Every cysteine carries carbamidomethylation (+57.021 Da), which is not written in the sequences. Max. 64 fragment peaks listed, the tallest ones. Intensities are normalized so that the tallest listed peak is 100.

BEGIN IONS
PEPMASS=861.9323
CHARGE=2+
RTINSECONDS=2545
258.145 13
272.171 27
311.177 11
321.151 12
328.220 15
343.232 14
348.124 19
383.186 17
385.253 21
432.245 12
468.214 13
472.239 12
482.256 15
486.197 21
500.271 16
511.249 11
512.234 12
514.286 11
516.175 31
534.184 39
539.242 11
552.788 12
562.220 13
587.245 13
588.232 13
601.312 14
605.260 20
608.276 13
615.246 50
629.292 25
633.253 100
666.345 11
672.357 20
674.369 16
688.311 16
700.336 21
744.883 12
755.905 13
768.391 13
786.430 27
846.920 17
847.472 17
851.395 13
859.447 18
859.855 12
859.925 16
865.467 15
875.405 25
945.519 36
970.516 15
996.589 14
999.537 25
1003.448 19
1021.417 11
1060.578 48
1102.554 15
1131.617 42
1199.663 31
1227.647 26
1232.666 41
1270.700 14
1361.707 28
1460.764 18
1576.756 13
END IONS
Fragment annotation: y_6+ (786.43), y_8+ +NV (999.54), y_8++ (500.27), y_10+ +DI (1227.65), y_13++ +GGF (744.88), b_14+ (1576.76)
Peptide call: FSGGFDINVFQQVHK
Probability: 90%
Other candidates: nothing close
Chemical formula: C80H115N21O22
Monoisotopic mass: 1721.8526 Da
Backbone bonds with an ion: 5 of 14
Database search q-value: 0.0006

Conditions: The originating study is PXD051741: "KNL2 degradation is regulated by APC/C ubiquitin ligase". The specimen is from Arabidopsis thaliana. Experimental condition: extract: IgG bead affinity purification, in-gel tryptic digest. The protease used was trypsin. Instrument for these spectra: maXis.